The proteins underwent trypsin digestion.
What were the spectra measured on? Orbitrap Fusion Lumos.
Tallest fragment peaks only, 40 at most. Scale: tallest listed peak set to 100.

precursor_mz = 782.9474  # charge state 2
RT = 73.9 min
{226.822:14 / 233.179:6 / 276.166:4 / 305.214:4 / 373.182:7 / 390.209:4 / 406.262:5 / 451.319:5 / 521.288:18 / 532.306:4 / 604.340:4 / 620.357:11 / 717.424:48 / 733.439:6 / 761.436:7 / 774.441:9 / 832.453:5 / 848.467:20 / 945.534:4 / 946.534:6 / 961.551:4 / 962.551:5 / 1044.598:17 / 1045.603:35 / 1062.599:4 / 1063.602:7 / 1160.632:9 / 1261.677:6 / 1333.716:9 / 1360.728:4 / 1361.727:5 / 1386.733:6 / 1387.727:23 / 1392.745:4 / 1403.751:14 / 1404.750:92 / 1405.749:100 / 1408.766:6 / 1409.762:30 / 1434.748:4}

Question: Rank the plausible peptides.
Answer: (tmtpro)-TDVLDLTINTR (0.99)

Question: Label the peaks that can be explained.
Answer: y2 276.17, intact tag 305.21, y3-NH3 373.18, y3 390.21, b1 406.26, b2 521.29, y5 604.34, b3 620.36, y6 717.42, b4 733.44, y7 832.45, b5 848.47, y8 945.53, b6 961.55, y9 1044.60, b7 1062.60

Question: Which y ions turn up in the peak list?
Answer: y2, y3, y5, y6, y7, y8 and y9.

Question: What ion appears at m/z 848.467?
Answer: m/z: 848.467 | Ion: b5 | Description: the first 5 residues (TDVLD), charge 1+